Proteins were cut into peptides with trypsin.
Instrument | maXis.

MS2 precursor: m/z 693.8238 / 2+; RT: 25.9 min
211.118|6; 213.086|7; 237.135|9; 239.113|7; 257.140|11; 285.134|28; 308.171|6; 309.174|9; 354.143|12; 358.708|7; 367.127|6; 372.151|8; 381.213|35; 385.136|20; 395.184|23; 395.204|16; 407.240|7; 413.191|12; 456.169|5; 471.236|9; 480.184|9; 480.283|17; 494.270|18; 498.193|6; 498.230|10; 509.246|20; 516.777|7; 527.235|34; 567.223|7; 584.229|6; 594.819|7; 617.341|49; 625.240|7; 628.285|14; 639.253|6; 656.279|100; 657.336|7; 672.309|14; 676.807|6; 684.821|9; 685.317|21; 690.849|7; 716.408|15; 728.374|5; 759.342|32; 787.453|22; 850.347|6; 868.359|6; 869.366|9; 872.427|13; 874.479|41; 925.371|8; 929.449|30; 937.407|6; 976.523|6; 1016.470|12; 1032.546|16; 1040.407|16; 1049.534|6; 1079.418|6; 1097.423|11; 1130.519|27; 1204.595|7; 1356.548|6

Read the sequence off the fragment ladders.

The precursor at m/z 693.8238, charge 2+, has a neutral mass of 1385.633 Da.

y ions, from the C-terminus, starting at water plus a proton (19.018):
y 509.246: +490.228 = an unresolved gap
y 672.309: +163.063 = Y
y 759.342: +87.033 = S
y 872.427: +113.085 = L/I
y 929.449: +57.022 = G
y 1016.470: +87.021 = S
y 1130.519: +114.049 = N
From the final y ion to the full peptide (MH+): 256.12 = tentatively Q + Q

Together the steps give {256.12}NSGLSY{490.228}, with each open stretch written as its mass. Each L may be isoleucine.

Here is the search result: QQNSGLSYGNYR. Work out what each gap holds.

The gap of 256.12 is QQ, calculated 256.117.
The gap of 490.228 is GNYR, calculated 490.229.
The peptide's calculated mass is 1385.632 Da.

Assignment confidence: secure
Peak annotations: b2-H2O (239.113), b3-NH3 (354.143), b5-NH3 (498.193), y4 (509.246), y5 (672.309), precursor-H2O²⁺ (684.821), y6 (759.342), y7 (872.427), y8 (929.449), y9 (1016.470), y10 (1130.519)